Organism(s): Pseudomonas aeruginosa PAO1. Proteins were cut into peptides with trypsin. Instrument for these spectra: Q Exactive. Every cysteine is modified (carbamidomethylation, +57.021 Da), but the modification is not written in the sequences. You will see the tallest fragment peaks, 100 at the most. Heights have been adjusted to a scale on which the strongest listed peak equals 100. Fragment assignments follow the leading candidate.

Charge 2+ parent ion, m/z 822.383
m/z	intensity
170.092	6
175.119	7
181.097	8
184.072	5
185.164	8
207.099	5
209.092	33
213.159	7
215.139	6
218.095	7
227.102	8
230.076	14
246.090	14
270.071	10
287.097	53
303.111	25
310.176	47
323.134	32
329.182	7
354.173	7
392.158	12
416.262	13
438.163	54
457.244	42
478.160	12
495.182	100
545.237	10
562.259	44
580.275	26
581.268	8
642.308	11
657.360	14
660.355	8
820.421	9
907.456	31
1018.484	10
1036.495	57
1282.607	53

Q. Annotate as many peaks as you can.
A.
b5 495.182
y8 1036.495
b4 438.163
internal NDG 287.097
y2 310.176
y3 457.244
b2 209.092
b3 323.134
y7 907.456
y5 657.360
internal ND 230.076
b5-NH3 478.160
y8-H2O 1018.484
y6 820.421
a2 181.097

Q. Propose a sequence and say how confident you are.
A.
  (-17.03)-QPNDGIESYSLFYK (99%)